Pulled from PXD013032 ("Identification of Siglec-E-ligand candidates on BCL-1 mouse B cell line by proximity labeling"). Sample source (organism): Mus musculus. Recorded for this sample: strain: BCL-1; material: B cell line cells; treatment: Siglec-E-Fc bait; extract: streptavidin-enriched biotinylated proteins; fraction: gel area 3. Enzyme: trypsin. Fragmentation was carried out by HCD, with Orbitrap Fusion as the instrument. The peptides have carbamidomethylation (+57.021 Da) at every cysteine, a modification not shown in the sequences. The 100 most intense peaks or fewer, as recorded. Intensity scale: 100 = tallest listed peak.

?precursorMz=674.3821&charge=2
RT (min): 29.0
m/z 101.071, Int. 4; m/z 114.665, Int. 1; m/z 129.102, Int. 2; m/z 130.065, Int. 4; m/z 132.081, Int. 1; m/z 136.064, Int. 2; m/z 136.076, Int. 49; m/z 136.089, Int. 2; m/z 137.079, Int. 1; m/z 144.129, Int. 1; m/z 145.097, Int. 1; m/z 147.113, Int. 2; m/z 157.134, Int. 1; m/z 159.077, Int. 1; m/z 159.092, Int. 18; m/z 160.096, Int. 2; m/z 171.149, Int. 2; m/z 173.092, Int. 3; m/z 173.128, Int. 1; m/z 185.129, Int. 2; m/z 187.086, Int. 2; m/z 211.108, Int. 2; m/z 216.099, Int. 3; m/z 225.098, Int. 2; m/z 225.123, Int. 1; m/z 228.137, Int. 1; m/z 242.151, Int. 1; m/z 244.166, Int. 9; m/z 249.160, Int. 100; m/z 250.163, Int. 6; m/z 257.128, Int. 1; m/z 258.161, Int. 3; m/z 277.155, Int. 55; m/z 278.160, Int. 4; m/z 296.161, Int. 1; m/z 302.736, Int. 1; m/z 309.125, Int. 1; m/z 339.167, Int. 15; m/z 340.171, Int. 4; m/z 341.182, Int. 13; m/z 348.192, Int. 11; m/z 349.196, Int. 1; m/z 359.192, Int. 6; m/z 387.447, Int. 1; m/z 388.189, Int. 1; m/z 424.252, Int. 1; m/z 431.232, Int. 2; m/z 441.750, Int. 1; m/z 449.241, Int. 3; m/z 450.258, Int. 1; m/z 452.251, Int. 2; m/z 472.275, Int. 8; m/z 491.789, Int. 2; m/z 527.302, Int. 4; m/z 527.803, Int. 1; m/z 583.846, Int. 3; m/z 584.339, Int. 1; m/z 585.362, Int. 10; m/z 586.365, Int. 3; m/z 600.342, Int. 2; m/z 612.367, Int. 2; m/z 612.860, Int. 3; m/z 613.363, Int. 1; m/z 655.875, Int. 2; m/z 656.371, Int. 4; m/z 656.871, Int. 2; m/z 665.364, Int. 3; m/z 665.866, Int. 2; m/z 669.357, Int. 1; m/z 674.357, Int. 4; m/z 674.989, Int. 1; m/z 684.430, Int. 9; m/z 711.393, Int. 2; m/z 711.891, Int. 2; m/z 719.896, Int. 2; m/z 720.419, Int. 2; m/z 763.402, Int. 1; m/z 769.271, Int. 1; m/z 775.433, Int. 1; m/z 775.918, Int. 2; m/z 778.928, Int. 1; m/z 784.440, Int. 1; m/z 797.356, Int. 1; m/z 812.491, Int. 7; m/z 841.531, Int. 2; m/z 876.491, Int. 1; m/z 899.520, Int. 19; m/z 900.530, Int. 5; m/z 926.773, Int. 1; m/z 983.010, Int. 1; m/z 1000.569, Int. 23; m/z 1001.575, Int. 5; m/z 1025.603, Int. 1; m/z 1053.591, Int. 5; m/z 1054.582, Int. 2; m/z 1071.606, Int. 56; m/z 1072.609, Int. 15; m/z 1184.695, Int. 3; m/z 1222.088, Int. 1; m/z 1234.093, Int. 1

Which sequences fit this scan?
YLATSQVLLS[Formyl]PK, highly likely

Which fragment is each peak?
- immonium Q, 101.071
- y1-18, 129.102
- immonium Y, 136.076
- immonium Y iso1, 137.079
- AT-28 internal, 145.097
- y1, 147.113
- LA-28 internal, 157.134
- AT internal, 173.092
- LA internal, 185.129
- SQ internal, 216.099
- QV internal, 228.137
- y2, 244.166
- a2, 249.160
- a2 iso1, 250.163
- b2, 277.155
- b2 iso1, 278.160
- y3-18, 341.182
- b3, 348.192
- b3 iso1, 349.196
- y3, 359.192
- b4-18, 431.232
- y8-17(2+), 441.750
- b4, 449.241
- y8(2+), 450.258
- y4, 472.275
- y9-18(2+), 491.789
- y10-18(2+), 527.302
- y10-18(2+) iso1, 527.803
- y11-18(2+), 583.846
- y11-17(2+), 584.339
- y5, 585.362
- y5 iso1, 586.365
- y6, 684.430
- b7, 763.402
- y7, 812.491
- b8, 876.491
- y8, 899.520
- y8 iso1, 900.530
- y9, 1000.569
- y9 iso1, 1001.575
- y10-18, 1053.591
- y10, 1071.606
- y10 iso1, 1072.609
- y11, 1184.695

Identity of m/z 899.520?
The peak at m/z 899.520 comes from y8, that is, the last 8 residues (SQVLLSPK), charge 1+.

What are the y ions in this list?
y1, y2, y3, y4, y5, y6, y7, y8, y9, y10 and y11.

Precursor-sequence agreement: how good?
The calculated m/z is 674.3796, so the error is +3.8 ppm.

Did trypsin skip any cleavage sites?
No, none.